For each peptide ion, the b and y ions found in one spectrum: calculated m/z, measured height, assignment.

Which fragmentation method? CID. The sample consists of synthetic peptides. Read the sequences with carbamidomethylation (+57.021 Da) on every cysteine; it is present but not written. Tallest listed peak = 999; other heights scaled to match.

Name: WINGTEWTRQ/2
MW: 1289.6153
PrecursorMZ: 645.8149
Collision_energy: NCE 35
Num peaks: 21
300.171 178 b2
303.178 92 y2
360.177 4 y5²⁺
404.225 164 y3
414.214 81 b3
439.212 4 y7²⁺
471.235 27 b4
496.233 48 y8²⁺
552.775 18 y9²⁺
572.283 115 b5
572.780 115 b9²⁺
590.305 237 y4
701.325 54 b6
719.347 193 y5
820.395 96 y6
877.416 269 y7
887.405 34 b7
988.452 25 b8
991.459 999 y8
1104.543 32 y9
1144.553 181 b9

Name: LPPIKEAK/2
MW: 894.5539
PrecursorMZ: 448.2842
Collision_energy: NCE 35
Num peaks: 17
147.113 10 y1
211.144 206 b2
218.150 170 y2
275.192 1 b5²⁺
308.197 7 b3
343.216 169 y6²⁺
347.193 11 y3
375.231 1 b7²⁺
391.742 594 y7²⁺
421.281 12 b4
475.287 12 y4
549.376 13 b5
588.372 14 y5
678.419 233 b6
685.424 999 y6
749.456 18 b7
782.477 36 y7

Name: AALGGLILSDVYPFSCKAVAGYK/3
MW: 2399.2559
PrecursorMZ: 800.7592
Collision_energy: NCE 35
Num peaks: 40
256.166 15 b3
269.155 2 y5²⁺
304.674 4 y6²⁺
310.176 6 y2
313.187 35 b4
367.198 41 y3
370.208 38 b5
438.235 51 y4
483.293 171 b6
492.253 25 y9²⁺
565.787 28 y10²⁺
596.377 217 b7
608.340 22 y6
614.313 208 y11²⁺
695.845 133 y12²⁺
709.461 234 b8
736.435 35 y7
745.379 165 y13²⁺
796.493 1 b9
846.409 701 y15²⁺
896.466 18 y8
902.951 999 y16²⁺
911.520 32 b10
959.493 837 y17²⁺
982.021 14 b19²⁺
983.498 39 y9
1010.588 35 b11
1016.035 77 y18²⁺
1017.540 72 b20²⁺
1044.545 278 y19²⁺
1046.051 111 b21²⁺
1073.056 559 y20²⁺
1127.583 28 b22²⁺
1129.598 161 y21²⁺
1130.566 52 y10
1173.651 34 b12
1227.619 23 y11
1270.704 2 b13
1390.682 7 y12
1417.773 3 b14

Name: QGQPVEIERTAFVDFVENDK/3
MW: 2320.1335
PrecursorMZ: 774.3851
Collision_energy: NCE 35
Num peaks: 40
262.140 15 y2
314.146 56 b3
376.183 69 y3
376.185 69 y6²⁺
411.199 15 b4
433.698 3 y7²⁺
505.225 72 y4
510.267 30 b5
519.272 8 b9²⁺
556.767 53 y9²⁺
569.796 23 b10²⁺
592.285 12 y10²⁺
604.294 79 y5
605.315 86 b11²⁺
639.310 11 b6
678.849 56 b12²⁺
720.859 81 y12²⁺
728.383 89 b13²⁺
751.362 251 y6
752.394 102 b7
785.381 101 y13²⁺
785.897 101 b14²⁺
841.923 88 y14²⁺
859.431 17 b15²⁺
866.389 293 y7
881.436 13 b8
906.444 227 y15²⁺
908.965 38 b16²⁺
955.978 53 y16²⁺
965.457 216 y8
1004.505 999 y17²⁺
1068.534 231 y18²⁺
1088.021 14 b19²⁺
1097.045 27 y19²⁺
1112.526 229 y9
1138.585 8 b10
1183.563 10 y10
1209.622 3 b11
1284.611 8 y11
1440.712 7 y12